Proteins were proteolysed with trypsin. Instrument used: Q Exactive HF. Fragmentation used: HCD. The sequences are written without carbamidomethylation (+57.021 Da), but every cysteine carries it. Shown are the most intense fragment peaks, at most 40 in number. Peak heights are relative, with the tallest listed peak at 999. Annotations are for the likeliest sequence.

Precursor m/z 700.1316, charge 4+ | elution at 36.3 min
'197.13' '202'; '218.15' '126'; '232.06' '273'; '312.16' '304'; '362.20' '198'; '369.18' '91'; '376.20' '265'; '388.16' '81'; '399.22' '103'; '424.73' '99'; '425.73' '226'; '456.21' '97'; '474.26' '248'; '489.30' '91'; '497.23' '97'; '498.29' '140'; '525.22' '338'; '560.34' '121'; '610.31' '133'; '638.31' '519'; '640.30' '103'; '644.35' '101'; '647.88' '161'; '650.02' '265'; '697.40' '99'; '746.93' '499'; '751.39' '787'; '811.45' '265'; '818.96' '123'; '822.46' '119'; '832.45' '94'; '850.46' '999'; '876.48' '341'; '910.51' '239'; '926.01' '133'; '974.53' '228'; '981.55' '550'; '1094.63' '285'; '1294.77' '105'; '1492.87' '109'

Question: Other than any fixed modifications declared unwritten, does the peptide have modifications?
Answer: No modification to report.

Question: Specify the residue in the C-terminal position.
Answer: K = lysine.

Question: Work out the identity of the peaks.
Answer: 197.13 (internal-VP) | 218.15 (y2+) | 312.16 (internal-PVD) | 369.18 (internal-PVDG) | 376.20 (b6++) | 388.16 (b3+) | 399.22 (internal-PTSL) | 425.73 (b7++) | 456.21 (internal-PVDGS) | 474.26 (b8++) | 489.30 (y5+) | 497.23 (a4+) | 498.29 (y15+++) | 525.22 (b4+) | 560.34 (y6+) | 610.31 (a5+) | 638.31 (b5+) | 647.88 (y13++) | 650.02 (y20+++) | 697.40 (y7+) | 746.93 (y15++) | 751.39 (b6+) | 811.45 (y8+) | 818.96 (y17++) | 822.46 (a7+) | 832.45 (b7-H2O+) | 850.46 (b7+) | 876.48 (y18++) | 910.51 (y9+) | 926.01 (y19++) | 974.53 (y20++) | 981.55 (y10+) | 1094.63 (y11+) | 1294.77 (y13+) | 1492.87 (y15+)

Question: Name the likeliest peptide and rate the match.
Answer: SYHHILVPVDGSPTSLIAVNHAASLAK
Confidence: very high

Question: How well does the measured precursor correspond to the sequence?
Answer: Calc. m/z 700.1303, error +1.8 ppm.

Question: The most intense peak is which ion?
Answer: Identity of m/z 850.46: b7+ - the first 7 residues (SYHHILV), charge 1+.

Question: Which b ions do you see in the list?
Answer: b3, b4, b5, b6, b7 and b8.